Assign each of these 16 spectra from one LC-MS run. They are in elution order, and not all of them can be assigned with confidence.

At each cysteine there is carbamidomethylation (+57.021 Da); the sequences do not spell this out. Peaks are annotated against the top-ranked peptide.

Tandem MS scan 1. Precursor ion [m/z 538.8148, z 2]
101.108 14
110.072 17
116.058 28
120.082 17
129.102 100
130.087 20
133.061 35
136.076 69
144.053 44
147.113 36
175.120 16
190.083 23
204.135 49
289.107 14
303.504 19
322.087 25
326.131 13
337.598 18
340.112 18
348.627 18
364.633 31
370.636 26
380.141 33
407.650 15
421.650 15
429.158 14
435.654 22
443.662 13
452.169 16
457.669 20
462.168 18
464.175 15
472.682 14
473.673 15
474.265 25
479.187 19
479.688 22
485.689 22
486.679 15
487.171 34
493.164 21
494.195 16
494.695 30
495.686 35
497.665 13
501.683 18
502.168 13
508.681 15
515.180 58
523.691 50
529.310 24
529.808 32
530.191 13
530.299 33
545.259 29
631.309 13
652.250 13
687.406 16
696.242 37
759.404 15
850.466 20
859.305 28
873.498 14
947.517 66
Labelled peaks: 147.113 [y1 +K] | 204.135 [y2 +G] | 687.406 [y6] | 850.466 [y7 +Y] | 947.517 [y8 +P] | 474.265 [y8++] | 759.404 [b6] | 129.102 [y1-H2O] | 130.087 [y1-NH3] | 101.108 [a1] | 529.310 [precursor-H2O++] | 631.309 [internal PYEQL] | 136.076 [imm(Y)] | 529.808 [precursor-H2O++ isotope]
Putative IDs:
1) KPYEQLLGK selected as M+1 - high
Backbone bonds with an ion: 6 of 8

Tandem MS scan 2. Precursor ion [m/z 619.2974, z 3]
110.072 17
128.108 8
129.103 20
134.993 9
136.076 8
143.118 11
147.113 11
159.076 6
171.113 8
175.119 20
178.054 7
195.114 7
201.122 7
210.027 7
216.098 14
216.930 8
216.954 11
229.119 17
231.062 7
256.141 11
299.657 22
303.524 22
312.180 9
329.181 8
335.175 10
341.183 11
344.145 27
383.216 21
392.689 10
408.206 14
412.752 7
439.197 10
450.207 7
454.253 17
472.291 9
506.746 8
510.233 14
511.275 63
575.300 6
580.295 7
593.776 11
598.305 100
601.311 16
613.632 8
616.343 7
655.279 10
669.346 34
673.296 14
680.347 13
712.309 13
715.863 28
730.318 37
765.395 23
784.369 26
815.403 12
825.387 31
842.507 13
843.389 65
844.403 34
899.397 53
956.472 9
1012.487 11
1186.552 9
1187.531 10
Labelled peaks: 175.119 [y1 +R] | 312.180 [y2 +H] | 383.216 [y3 +A] | 454.253 [y4 +A] | 511.275 [y5 +G] | 256.141 [y5++] | 598.305 [y6 +S] | 299.657 [y6++] | 669.346 [y7 +A] | 335.175 [y7++] | 784.369 [y8 +D] | 392.689 [y8++] | 899.397 [y9 +D] | 450.207 [y9++] | 1012.487 [y10 +L] | 506.746 [y10++] | 439.197 [b4] | 510.233 [b5 +A] | 673.296 [b6 +Y] | 730.318 [b7 +G] | 956.472 [b9 +IL] | 1186.552 [b11 +DD] | 593.776 [b11++] | 580.295 [y6-H2O] | 655.279 [b6-H2O] | 712.309 [b7-H2O] | 825.387 [b8-H2O] | 143.118 [internal GI-CO] | 159.076 [internal AS] | 171.113 [internal GI] | 201.122 [internal LD-CO] | 216.098 [internal ASG] | 229.119 [internal LD] | 231.062 [internal DD] | 344.145 [internal LDD] | 110.072 [imm(H)] | 136.076 [imm(Y)]
Putative IDs:
1) ETAHAYGILDDASGAAHR selected as M+1 - high
Backbone bonds with an ion: 14 of 17

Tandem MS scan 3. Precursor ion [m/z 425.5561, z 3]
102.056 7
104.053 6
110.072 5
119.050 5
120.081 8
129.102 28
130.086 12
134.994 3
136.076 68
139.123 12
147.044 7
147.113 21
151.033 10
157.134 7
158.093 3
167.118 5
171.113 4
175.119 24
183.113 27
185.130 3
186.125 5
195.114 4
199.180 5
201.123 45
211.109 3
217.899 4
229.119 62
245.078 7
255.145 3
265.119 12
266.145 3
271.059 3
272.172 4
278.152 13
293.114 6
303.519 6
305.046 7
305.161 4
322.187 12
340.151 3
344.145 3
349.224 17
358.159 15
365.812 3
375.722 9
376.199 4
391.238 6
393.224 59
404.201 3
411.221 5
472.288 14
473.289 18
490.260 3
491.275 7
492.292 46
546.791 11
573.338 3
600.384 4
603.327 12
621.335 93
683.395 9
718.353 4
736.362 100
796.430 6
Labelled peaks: 147.113 [y1 +K] | 278.152 [y2 +M] | 391.238 [y3 +I] | 796.430 [y6 +EYL] | 491.275 [y8++ +GK] | 293.114 [b2 +YE] | 129.102 [y1-H2O] | 130.086 [y1-NH3] | 546.791 [y9-H2O++] | 265.119 [a2] | 102.056 [imm(E)] | 104.053 [imm(M)] | 136.076 [imm(Y)]
Putative IDs:
1) YEGKEYLIMK selected as M+1 - medium

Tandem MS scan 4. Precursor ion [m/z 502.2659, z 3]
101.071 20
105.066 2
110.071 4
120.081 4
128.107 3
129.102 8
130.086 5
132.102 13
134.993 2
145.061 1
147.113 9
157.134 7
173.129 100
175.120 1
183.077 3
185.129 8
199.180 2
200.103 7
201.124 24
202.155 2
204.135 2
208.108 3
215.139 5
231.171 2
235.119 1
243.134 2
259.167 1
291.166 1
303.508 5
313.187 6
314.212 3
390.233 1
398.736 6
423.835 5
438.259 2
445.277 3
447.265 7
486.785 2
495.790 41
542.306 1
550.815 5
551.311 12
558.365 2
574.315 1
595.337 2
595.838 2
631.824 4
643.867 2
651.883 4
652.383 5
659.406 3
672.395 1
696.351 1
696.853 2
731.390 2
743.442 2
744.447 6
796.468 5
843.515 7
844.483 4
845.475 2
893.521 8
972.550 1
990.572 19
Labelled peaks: 147.113 [y1 +K] | 204.135 [y2 +G] | 291.166 [y3 +S] | 390.233 [y4 +V] | 574.315 [y11++] | 631.824 [y12++ +N[Deamidated]] | 696.351 [y13++ +E] | 243.134 [b2 +LE] | 129.102 [y1-H2O] | 130.086 [y1-NH3] | 215.139 [a2] | 110.071 [imm(H)] | 696.853 [y13++ isotope]
Putative IDs:
1) LEN[Deamidated]GHEILAHVSGK - medium

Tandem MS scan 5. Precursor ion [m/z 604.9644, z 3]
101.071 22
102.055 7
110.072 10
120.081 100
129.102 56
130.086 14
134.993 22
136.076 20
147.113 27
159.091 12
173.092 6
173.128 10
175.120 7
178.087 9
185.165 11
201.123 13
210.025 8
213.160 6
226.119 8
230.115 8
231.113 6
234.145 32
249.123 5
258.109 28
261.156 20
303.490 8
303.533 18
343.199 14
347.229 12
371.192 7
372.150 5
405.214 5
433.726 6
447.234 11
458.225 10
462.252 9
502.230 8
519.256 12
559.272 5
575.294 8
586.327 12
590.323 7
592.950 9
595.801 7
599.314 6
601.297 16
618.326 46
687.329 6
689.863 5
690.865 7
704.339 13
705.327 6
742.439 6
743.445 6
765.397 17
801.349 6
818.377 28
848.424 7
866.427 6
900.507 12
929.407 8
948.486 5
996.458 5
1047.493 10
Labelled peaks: 147.113 [y1 +K] | 261.156 [y2 +N] | 447.234 [y3 +W] | 575.294 [y4 +Q] | 704.339 [y5 +E] | 818.377 [y6 +N] | 1047.493 [y8 +TQ] | 405.214 [b3 +KFE] | 519.256 [b4 +N] | 618.326 [b5 +V] | 765.397 [b6 +F] | 866.427 [b7 +T] | 433.726 [b7++] | 129.102 [y1-H2O] | 130.086 [y1-NH3] | 801.349 [y6-NH3] | 929.407 [y7-NH3] | 502.230 [b4-NH3] | 601.297 [b5-NH3] | 848.424 [b7-H2O] | 230.115 [internal TQ] | 231.113 [internal FT-H2O] | 249.123 [internal FT] | 258.109 [internal EQ] | 372.150 [internal QNE] | 101.071 [imm(Q)] | 102.055 [imm(E)] | 120.081 [imm(F)] | 159.091 [imm(W)]
Putative IDs:
1) KFENVFTQNEQWNK selected as M+1 - high
Backbone bonds with an ion: 11 of 13

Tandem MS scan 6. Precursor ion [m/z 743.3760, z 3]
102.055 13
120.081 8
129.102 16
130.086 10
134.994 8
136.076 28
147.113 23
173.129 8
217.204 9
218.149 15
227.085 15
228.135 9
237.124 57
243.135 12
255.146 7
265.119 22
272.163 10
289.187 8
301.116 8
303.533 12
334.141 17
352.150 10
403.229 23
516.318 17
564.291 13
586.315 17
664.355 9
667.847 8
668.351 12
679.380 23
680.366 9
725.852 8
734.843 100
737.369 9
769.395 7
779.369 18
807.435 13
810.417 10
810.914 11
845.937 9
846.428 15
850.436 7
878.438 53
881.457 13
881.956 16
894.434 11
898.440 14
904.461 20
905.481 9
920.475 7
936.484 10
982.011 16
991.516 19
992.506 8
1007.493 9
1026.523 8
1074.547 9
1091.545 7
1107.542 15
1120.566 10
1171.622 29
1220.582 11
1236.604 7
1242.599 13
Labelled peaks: 147.113 [y1 +K] | 904.461 [y8] | 1171.622 [y11 +PGI] | 586.315 [y11++] | 667.847 [y12++ +Y] | 810.417 [y15++ +GLD] | 845.937 [y16++ +A] | 881.457 [y17++ +A] | 265.119 [b2 +TY] | 352.150 [b3 +S] | 129.102 [y1-H2O] | 130.086 [y1-NH3] | 334.141 [b3-H2O] | 237.124 [a2] | 228.135 [internal GIG] | 272.163 [internal SIA] | 102.055 [imm(E)] | 136.076 [imm(Y)] | 668.351 [y12++ isotope] | 810.914 [y15++ isotope] | 881.956 [y17++ isotope]
Putative IDs:
1) TYSIAAGLDYPGIGPEHSHLK selected as M+2 - fairly high
Backbone bonds with an ion: 9 of 20

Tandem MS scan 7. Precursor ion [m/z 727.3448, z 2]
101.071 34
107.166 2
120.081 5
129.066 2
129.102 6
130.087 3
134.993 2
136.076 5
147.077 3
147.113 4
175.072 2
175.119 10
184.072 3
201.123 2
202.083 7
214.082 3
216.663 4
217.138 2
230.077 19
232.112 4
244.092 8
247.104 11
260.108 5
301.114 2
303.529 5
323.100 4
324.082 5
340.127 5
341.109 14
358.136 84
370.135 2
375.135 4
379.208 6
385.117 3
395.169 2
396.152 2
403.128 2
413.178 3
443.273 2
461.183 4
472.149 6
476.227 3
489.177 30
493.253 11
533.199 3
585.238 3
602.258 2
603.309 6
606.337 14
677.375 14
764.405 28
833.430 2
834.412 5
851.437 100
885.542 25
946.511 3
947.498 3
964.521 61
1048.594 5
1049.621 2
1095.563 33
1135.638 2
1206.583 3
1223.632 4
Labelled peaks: 175.119 [y1 +R] | 379.208 [y3 +GF] | 493.253 [y4 +N] | 606.337 [y5 +L] | 677.375 [y6 +A] | 764.405 [y7 +S] | 851.437 [y8 +S] | 964.521 [y9 +I] | 1095.563 [y10 +M] | 1223.632 [y11 +Q] | 230.077 [b2 +ND] | 358.136 [b3 +Q] | 489.177 [b4 +M] | 602.258 [b5 +I] | 476.227 [y4-NH3] | 833.430 [y8-H2O] | 834.412 [y8-NH3] | 946.511 [y9-H2O] | 947.498 [y9-NH3] | 603.309 [y11-H2O++] | 340.127 [b3-H2O] | 341.109 [b3-NH3] | 472.149 [b4-NH3] | 585.238 [b5-NH3] | 202.083 [a2] | 461.183 [a4] | 147.077 [internal SS-CO] | 175.072 [internal SS] | 201.123 [internal IS] | 232.112 [internal QM-CO] | 244.092 [internal DQ] | 260.108 [internal QM] | 375.135 [internal DQM] | 101.071 [imm(Q)] | 120.081 [imm(F)]
Putative IDs:
1) NDQMISSALNGFR selected as M+1 - fairly high
Backbone bonds with an ion: 10 of 12

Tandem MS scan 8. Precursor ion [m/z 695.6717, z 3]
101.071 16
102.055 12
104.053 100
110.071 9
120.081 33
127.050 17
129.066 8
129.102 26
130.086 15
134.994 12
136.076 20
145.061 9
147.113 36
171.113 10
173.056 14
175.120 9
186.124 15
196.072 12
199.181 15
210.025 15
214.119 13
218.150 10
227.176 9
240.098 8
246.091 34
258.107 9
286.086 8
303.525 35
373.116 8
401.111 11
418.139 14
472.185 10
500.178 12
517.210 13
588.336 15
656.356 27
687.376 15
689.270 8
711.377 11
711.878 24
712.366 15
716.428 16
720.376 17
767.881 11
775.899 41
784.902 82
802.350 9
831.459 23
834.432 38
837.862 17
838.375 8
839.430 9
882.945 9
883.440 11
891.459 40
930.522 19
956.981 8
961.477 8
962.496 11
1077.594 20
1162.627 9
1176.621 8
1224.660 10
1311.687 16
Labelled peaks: 147.113 [y1 +K] | 218.150 [y2 +A] | 588.336 [y5 +LEQ] | 716.428 [y6 +K] | 831.459 [y7 +D] | 930.522 [y8 +V] | 1077.594 [y9 +F] | 1224.660 [y10 +F] | 784.902 [y13++ +SQQ[Deamidated]] | 834.432 [y14++ +V] | 891.459 [y15++ +N] | 956.981 [y16++ +M] | 173.056 [b2 +GD] | 418.139 [b4 +MN] | 517.210 [b5 +V] | 129.102 [y1-H2O] | 130.086 [y1-NH3] | 775.899 [y13-H2O++] | 882.945 [y15-NH3++] | 286.086 [b3-H2O] | 401.111 [b4-NH3] | 500.178 [b5-NH3] | 145.061 [a2] | 186.124 [internal NV-CO] | 214.119 [internal NV] | 246.091 [internal MN] | 258.107 [internal QQ[Deamidated]] | 101.071 [imm(Q)] | 102.055 [imm(E)] | 104.053 [imm(M)] | 120.081 [imm(F)] | 883.440 [y15-NH3++ isotope]
Putative IDs:
1) GDMNVSQQ[Deamidated]FFVDKLEQAK - low
2) GDMNVSQ[Deamidated]QFFVDKLEQAK - low

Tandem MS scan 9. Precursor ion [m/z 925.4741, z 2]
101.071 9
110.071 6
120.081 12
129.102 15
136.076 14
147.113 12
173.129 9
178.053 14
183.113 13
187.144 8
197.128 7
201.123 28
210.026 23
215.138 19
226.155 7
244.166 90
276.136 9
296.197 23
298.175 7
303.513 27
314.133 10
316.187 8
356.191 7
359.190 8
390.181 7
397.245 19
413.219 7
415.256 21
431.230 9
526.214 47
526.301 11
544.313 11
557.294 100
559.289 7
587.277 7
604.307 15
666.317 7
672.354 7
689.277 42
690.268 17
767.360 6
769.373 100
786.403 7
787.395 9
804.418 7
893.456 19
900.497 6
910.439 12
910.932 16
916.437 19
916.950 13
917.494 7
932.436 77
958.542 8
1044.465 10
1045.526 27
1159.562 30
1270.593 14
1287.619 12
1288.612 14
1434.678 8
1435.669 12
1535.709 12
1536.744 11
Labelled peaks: 147.113 [y1 +K] | 244.166 [y2 +P] | 359.190 [y3 +D] | 557.294 [y5 +PT] | 769.373 [y7 +PD] | 932.436 [y8 +Y] | 1045.526 [y9 +I] | 1159.562 [y10 +N] | 1287.619 [y11 +Q] | 1434.678 [y12 +F] | 201.123 [b2 +VT] | 415.256 [b4 +IT] | 804.418 [b7 +FQN] | 129.102 [y1-H2O] | 226.155 [y2-H2O] | 1270.593 [y11-NH3] | 183.113 [b2-H2O] | 296.197 [b3-H2O] | 397.245 [b4-H2O] | 544.313 [b5-H2O] | 787.395 [b7-NH3] | 173.129 [a2] | 187.144 [internal TI-CO] | 197.128 [internal TI-H2O] | 215.138 [internal TI] | 276.136 [internal FQ] | 298.175 [internal TIT-H2O] | 314.133 [internal DPT] | 316.187 [internal TIT] | 356.191 [internal QNI] | 390.181 [internal FQN] | 526.214 [internal PDPTD] | 101.071 [imm(Q)] | 120.081 [imm(F)] | 136.076 [imm(Y)] | 1288.612 [y11 isotope] | 1435.669 [y12 isotope]
Putative IDs:
1) VTITFQNIYPDPTDPK selected as M+1 - high
Backbone bonds with an ion: 11 of 15

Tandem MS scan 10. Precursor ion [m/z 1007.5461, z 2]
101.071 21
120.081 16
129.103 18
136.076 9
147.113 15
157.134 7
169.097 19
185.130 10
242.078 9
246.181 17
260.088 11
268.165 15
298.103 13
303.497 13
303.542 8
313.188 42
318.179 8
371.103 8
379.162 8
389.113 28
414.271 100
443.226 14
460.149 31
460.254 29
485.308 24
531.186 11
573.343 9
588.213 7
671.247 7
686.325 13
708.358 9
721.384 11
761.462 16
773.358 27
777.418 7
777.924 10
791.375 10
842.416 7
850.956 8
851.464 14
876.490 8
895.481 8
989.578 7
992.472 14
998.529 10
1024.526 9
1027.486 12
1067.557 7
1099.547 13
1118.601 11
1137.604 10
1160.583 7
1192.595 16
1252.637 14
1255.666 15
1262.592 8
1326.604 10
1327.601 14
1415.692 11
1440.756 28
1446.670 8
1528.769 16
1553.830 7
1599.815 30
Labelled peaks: 147.113 [y1 +K] | 246.181 [y2 +V] | 414.271 [y4 +PA] | 485.308 [y5 +A] | 761.462 [y7 +YL] | 876.490 [y8 +D] | 989.578 [y9 +I] | 1118.601 [y10 +E] | 1255.666 [y11 +H] | 1440.756 [y13 +GQ] | 1553.830 [y14 +I] | 777.418 [y14++] | 850.956 [y15++ +F] | 185.130 [b2 +AL] | 313.188 [b3 +Q] | 460.254 [b4 +F] | 573.343 [b5 +I] | 895.481 [b8 +GQH] | 1024.526 [b9 +E] | 1137.604 [b10 +I] | 1252.637 [b11 +D] | 1415.692 [b12 +Y] | 708.358 [b12++] | 1528.769 [b13 +L] | 1599.815 [b14 +A] | 129.103 [y1-H2O] | 443.226 [b4-NH3] | 157.134 [a2] | 998.529 [precursor-NH3++] | 169.097 [internal AP] | 268.165 [internal PAV] | 318.179 [internal FIG] | 101.071 [imm(Q)] | 120.081 [imm(F)] | 136.076 [imm(Y)] | 777.924 [y14++ isotope] | 851.464 [y15++ isotope]
Putative IDs:
1) ALQFIGQHEIDYLAPAVK selected as M+1 - high
Backbone bonds with an ion: 14 of 17

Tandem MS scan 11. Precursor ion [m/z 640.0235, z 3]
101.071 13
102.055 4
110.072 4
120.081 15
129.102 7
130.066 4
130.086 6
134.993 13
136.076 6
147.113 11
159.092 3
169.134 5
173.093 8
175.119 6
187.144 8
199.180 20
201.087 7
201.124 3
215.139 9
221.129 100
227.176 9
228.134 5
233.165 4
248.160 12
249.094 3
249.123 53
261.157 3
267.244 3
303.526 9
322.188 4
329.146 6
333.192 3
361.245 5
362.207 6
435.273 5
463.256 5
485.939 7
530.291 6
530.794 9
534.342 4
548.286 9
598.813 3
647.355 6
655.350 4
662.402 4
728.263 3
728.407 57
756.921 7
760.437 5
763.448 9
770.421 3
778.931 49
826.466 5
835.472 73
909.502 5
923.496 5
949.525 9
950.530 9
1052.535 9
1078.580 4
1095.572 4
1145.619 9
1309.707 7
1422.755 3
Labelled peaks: none
Putative IDs: no reliable match

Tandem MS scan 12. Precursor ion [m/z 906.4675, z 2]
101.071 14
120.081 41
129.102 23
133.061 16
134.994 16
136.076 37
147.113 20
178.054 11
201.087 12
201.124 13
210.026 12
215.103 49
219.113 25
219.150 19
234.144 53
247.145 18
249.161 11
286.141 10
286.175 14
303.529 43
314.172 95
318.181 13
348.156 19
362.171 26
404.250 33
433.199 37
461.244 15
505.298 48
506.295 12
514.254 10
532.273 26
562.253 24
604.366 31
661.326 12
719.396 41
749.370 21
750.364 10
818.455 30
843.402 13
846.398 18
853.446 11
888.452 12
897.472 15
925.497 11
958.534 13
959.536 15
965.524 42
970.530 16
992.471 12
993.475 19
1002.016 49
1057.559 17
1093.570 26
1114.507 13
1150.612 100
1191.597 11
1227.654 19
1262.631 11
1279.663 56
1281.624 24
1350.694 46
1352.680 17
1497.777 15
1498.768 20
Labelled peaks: 147.113 [y1 +K] | 234.144 [y2 +S] | 404.250 [y4 +GI] | 505.298 [y5 +T] | 604.366 [y6 +V] | 719.396 [y7 +D] | 818.455 [y8 +V] | 965.524 [y9 +F] | 1093.570 [y10 +Q] | 1150.612 [y11 +G] | 1279.663 [y12 +E] | 1350.694 [y13 +A] | 1497.777 [y14 +F] | 749.370 [y14++] | 215.103 [b2 +VD] | 314.172 [b3 +V] | 461.244 [b4 +F] | 532.273 [b5 +A] | 661.326 [b6 +E] | 846.398 [b8 +GQ] | 993.475 [b9 +F] | 129.102 [y1-H2O] | 1262.631 [y12-NH3] | 286.175 [a3] | 201.087 [internal AE] | 201.124 [internal VT] | 219.113 [internal FA] | 219.150 [internal VF-CO] | 247.145 [internal VF] | 318.181 [internal VFA] | 348.156 [internal FAE] | 362.171 [internal DVF] | 101.071 [imm(Q)] | 120.081 [imm(F)] | 1498.768 [y14 isotope]
Putative IDs:
1) VDVFAEGQFVDVTGISK selected as M+1 - high
Backbone bonds with an ion: 14 of 16

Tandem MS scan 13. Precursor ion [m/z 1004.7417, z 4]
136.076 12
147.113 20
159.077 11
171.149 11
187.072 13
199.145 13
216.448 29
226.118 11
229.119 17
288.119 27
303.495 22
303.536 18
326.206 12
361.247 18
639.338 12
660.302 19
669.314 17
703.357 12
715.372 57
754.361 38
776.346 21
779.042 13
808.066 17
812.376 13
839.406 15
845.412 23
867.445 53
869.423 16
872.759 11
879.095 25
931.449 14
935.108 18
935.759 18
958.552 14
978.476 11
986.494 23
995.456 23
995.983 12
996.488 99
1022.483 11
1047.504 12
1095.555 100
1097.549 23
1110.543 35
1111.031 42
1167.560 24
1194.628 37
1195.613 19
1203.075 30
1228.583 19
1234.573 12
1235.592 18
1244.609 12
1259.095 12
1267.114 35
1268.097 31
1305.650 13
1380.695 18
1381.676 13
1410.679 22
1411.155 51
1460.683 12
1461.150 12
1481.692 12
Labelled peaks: 147.113 [y1 +K] | 361.247 [y3 +TI] | 639.338 [y5 +DY] | 754.361 [y6 +D] | 867.445 [y7 +L] | 996.488 [y8 +E] | 1095.555 [y9 +V] | 1194.628 [y10 +V] | 1380.695 [y12 +GE] | 1022.483 [b11] | 669.314 [b15++] | 776.346 [b17++ +VD] | 1110.543 [b23++] | 1167.560 [b24++ +N] | 1203.075 [b25++ +A] | 1267.114 [b26++ +Q] | 1410.679 [b29++ +TGE] | 978.476 [y8-H2O] | 1305.650 [y11-H2O] | 703.357 [b8-H2O] | 660.302 [b15-H2O++] | 159.077 [internal TG] | 171.149 [internal VV-CO] | 187.072 [internal EG] | 199.145 [internal VV] | 226.118 [internal PAG] | 229.119 [internal EV] | 288.119 [internal TGE] | 136.076 [imm(Y)]
Putative IDs:
1) TPAGIGSHTAEGNGSVDAIYHAINAQTGEVVELDDYTIK selected as M+2 - medium

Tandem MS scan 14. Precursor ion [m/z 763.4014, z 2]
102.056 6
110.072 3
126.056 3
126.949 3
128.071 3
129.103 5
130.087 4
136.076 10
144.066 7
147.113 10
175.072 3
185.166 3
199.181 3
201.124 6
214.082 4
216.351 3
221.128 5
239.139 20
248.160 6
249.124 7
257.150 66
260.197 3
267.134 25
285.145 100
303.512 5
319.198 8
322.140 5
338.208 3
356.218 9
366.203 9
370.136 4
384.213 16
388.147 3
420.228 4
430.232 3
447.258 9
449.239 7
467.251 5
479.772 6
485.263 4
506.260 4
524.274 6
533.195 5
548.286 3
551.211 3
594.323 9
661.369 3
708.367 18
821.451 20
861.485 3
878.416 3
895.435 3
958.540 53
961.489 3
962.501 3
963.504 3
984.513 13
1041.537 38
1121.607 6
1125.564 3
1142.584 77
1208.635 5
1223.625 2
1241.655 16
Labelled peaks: 147.113 [y1 +K] | 248.160 [y2 +T] | 319.198 [y3 +A] | 447.258 [y4 +Q] | 594.323 [y5 +F] | 708.367 [y6 +N] | 821.451 [y7 +L] | 984.513 [y8 +Y] | 1041.537 [y9 +G] | 1142.584 [y10 +T] | 1241.655 [y11 +V] | 285.145 [b2 +[Acetyl]-EL] | 384.213 [b3 +V] | 485.263 [b4 +T] | 129.103 [y1-H2O] | 130.087 [y1-NH3] | 430.232 [y4-NH3] | 1125.564 [y10-NH3] | 267.134 [b2-H2O] | 366.203 [b3-H2O] | 467.251 [b4-H2O] | 524.274 [b5-H2O] | 144.066 [a1] | 257.150 [a2] | 356.218 [a3] | 201.124 [internal VT] | 322.140 [internal TGY] | 102.056 [imm(E)] | 136.076 [imm(Y)]
Putative IDs:
1) [Acetyl]-ELVTGYLNFQATK - low

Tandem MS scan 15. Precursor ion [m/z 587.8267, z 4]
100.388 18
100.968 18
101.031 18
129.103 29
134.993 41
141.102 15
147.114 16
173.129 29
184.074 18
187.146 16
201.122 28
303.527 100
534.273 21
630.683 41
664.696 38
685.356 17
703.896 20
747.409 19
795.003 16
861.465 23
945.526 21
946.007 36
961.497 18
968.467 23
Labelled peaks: 968.467 [y7] | 534.273 [y8++ +V] | 703.896 [y11++ +ILL] | 747.409 [y12++ +S] | 861.465 [y14++ +DL] | 945.526 [y16++ +PA] | 630.683 [y16+++] | 201.122 [b2 +IS] | 173.129 [a2]
Putative IDs:
1) ISGVTPADLSILLVHLEHYNR selected as M+1 - fairly high
Backbone bonds with an ion: 7 of 20

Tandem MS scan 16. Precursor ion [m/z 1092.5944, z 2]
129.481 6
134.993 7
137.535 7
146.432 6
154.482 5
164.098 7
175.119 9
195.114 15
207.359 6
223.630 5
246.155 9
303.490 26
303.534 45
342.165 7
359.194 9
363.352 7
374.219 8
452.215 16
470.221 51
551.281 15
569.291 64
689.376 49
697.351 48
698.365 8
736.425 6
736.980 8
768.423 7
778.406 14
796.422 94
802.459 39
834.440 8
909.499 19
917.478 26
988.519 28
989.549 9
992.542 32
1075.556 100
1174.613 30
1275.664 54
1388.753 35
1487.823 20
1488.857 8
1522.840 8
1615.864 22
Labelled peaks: 175.119 [y1 +R] | 246.155 [y2 +A] | 374.219 [y3 +Q] | 689.376 [y6 +PFA] | 802.459 [y7 +L] | 917.478 [y8 +D] | 988.519 [y9 +A] | 1075.556 [y10 +S] | 1174.613 [y11 +V] | 1275.664 [y12 +T] | 1388.753 [y13 +L] | 1487.823 [y14 +V] | 1615.864 [y15 +Q] | 342.165 [b3 +[Acetyl]-LGE] | 470.221 [b4 +Q] | 569.291 [b5 +V] | 697.351 [b6 +Q] | 796.422 [b7 +V] | 909.499 [b8 +L] | 195.114 [b2-H2O] | 452.215 [b4-H2O] | 551.281 [b5-H2O] | 778.406 [b7-H2O] | 992.542 [b9-H2O] | 768.423 [a7] | 359.194 [internal TVSA]
Putative IDs:
1) [Acetyl]-LGEQVQVLTVSADLPFAQAR - medium

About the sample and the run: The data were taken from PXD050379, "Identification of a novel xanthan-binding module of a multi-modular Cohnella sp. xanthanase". This one is from Cohnella sp. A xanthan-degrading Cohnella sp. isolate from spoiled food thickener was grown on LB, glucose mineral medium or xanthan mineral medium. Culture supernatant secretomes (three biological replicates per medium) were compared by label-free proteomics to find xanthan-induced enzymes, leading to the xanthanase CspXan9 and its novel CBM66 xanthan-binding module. Culture supernatants in LDS buffer, short NuPAGE run, in-gel trypsin digestion; nanoLC C18 110 min gradient on Q Exactive HF-X, positive DDA HCD; MaxQuant LFQ. Conditions of this sample: strain: 56 VKM B-36720; genome: JAZDQE000000000; material: culture supernatant (secretome); extract: in-gel tryptic digest. Peptides were generated by digestion with trypsin. Ions fragmented via HCD.